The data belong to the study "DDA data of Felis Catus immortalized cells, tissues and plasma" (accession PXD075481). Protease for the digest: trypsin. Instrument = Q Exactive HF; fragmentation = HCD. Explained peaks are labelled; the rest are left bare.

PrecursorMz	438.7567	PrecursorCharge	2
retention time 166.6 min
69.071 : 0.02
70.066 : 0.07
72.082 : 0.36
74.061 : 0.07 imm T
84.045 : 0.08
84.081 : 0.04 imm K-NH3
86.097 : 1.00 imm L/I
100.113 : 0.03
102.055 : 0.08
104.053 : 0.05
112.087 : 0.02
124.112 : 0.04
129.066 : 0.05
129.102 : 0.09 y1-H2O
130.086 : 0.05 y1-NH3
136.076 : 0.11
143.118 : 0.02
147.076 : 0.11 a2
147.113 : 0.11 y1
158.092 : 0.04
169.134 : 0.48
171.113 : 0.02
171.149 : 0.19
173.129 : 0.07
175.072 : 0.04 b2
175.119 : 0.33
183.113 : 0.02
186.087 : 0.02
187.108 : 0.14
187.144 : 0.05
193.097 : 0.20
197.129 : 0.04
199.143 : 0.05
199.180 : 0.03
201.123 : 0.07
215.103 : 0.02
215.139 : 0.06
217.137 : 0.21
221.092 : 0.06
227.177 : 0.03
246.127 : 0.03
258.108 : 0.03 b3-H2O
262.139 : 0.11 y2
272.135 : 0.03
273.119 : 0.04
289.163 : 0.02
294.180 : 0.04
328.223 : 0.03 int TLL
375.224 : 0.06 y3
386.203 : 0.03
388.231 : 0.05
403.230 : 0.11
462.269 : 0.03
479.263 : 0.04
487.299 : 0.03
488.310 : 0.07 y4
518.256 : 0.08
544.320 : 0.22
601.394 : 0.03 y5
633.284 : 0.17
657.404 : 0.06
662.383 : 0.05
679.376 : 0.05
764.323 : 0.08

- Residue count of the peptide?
  Residue count: 8.

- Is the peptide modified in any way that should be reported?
  No modification to report.

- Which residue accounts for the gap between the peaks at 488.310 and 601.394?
  Delta = 113.084; match: leucine or isoleucine (L/I) (residue mass 113.084).

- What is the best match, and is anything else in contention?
  SSTLLIDK (0.99)
Probable second peptide in the scan: GYIGVVNR, 2+, precursor 439.25. Ions: y1 (175.119); b2 (221.092); y2 (289.163); y3 (388.231); y4 (487.299); y5 (544.320); y6 (657.404)